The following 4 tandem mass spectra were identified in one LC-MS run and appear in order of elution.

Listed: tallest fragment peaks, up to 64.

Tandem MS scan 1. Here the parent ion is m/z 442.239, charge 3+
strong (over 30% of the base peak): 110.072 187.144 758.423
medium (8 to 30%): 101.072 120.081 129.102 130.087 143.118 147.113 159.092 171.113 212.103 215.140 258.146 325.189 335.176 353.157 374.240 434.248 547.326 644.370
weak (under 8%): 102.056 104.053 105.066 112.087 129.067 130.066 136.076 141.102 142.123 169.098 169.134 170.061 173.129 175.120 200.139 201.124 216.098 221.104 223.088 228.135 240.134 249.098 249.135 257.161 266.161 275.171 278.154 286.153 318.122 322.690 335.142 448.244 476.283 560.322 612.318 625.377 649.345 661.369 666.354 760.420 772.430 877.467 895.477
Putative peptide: TLSQHPNIVGMK (99%)
Formula: C57H97N17O17S; Monoisotopic mass: 1323.6969 Da; Bond coverage: 9 of 11; Species: Homo sapiens; Order not fixed by the main ion series: T1-L2, S3-Q4
Assigned peaks: 101.072 is immonium Q | 104.053 is immonium M | 110.072 is immonium H | 129.102 is y1-18 | 130.087 is y1-17 | 147.113 is y1 | 173.129 is internal LS-28 | 187.144 is a2 | 200.139 is internal NI-28 | 201.124 is internal LS | 212.103 is internal PN | 215.140 is b2 | 216.098 is internal SQ | 228.135 is internal NI | 278.154 is y2 | 325.189 is internal PNI | 335.176 is y3 | 353.157 is internal SQH | 434.248 is y4 | 448.244 is y8^2+ | 547.326 is y5 | 612.318 is internal PNIVGM | 661.369 is y6 | 758.423 is y7 | 895.477 is y8

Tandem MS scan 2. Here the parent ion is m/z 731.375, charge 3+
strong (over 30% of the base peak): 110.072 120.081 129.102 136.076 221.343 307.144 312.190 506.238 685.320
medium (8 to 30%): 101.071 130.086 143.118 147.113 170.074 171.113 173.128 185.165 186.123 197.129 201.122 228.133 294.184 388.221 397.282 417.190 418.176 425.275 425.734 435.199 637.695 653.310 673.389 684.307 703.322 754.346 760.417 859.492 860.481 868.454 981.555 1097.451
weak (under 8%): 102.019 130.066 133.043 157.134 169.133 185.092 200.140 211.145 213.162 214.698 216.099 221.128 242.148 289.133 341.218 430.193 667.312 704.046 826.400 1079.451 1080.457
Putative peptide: TPLLPSTTGLLNDNTFAQC(+57.02)K as its M+1 isotope (90%)
Formula: C95H155N25O32S; Monoisotopic mass: 2190.0991 Da; Bond coverage: 10 of 19; Species: Homo sapiens; Order not fixed by the main ion series: T1-L3, P5-L10, N12-N14
Assigned peaks: 101.071 is immonium Q | 120.081 is immonium F | 129.102 is y1-18 | 130.086 is y1-17 | 133.043 is immonium C(cam) | 147.113 is y1 | 171.113 is a2 | 289.133 is y2-18 | 294.184 is b3-18 | 307.144 is y2 | 312.190 is b3 | 341.218 is internal LLN | 397.282 is a4 | 417.190 is y3-18 | 418.176 is y3-17 | 425.275 is b4 | 435.199 is y3 | 506.238 is y4 | 653.310 is y5 | 754.346 is y6 | 826.400 is y15-18^2+ | 981.555 is b10 | 1079.451 is y9-18 | 1080.457 is y9-17 | 1097.451 is y9

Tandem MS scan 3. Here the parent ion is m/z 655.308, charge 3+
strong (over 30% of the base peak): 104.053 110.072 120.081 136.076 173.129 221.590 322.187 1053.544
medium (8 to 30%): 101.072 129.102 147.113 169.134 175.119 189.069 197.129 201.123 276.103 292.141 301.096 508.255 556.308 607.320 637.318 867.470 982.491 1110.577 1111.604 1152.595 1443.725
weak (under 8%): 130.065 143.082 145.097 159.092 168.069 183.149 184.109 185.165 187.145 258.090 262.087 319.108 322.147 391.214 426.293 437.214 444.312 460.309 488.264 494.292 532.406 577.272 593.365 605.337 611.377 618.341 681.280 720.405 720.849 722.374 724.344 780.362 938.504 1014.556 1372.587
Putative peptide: (+43.01)-MGSMAPGHVADFLVADFR (99%)
Formula: C86H130N24O25S2; Monoisotopic mass: 1962.9080 Da; Bond coverage: 12 of 17; Species: Homo sapiens; Order not fixed by the main ion series: M1-S3, M4-A5, P6-H8
Assigned peaks: 104.053 is immonium M | 110.072 is immonium H | 120.081 is immonium F | 175.119 is y1 | 258.090 is internal GSM-18 | 276.103 is internal GSM | 292.141 is internal PGH | 301.096 is b3-18 | 319.108 is b3 | 322.187 is y2 | 437.214 is y3 | 508.255 is y4 | 577.272 is internal PGHVAD | 607.320 is y5 | 720.405 is y6 | 722.374 is y13^2+ | 867.470 is y7 | 982.491 is y8 | 1053.544 is y9 | 1152.595 is y10 | 1443.725 is y13

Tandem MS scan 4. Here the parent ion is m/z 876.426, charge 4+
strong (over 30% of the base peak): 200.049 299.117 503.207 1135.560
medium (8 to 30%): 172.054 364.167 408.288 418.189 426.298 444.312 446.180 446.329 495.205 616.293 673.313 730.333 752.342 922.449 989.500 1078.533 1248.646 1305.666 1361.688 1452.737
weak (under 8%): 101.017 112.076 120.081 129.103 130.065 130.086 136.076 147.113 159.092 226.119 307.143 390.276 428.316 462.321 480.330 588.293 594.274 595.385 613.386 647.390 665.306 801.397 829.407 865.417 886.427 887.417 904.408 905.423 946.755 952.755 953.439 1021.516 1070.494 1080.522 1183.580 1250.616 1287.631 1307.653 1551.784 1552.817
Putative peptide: (+43.01)-STGYGSAVNVAKVTPGSTC(+57.02)AVFGLGGVGLSAVMGC(+57.02)K (90%)
Formula: C149H244N42O49S3; Monoisotopic mass: 3501.7054 Da; Bond coverage: 14 of 35; Species: Homo sapiens; Order not fixed by the main ion series: S1-V21, G28-L29
Assigned peaks: 120.081 is immonium F | 129.103 is y1-18 | 130.086 is y1-17 | 136.076 is immonium Y | 147.113 is y1 | 307.143 is y2 | 364.167 is y3 | 495.205 is y4 | 594.274 is y5 | 665.306 is y6 | 752.342 is y7 | 801.397 is b17-18^2+ | 905.423 is y9-17 | 922.449 is y9 | 1021.516 is y10 | 1078.533 is y11 | 1135.560 is y12 | 1248.646 is y13 | 1305.666 is y14 | 1452.737 is y15

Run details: Biological source: Homo sapiens. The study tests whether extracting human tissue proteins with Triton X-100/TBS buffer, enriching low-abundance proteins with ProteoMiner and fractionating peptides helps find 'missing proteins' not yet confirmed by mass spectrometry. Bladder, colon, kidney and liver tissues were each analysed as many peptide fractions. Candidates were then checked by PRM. Recorded for this sample: material: liver tissue; method: LC-MS/MS, Q Exactive HF. Fragmentation technique: HCD.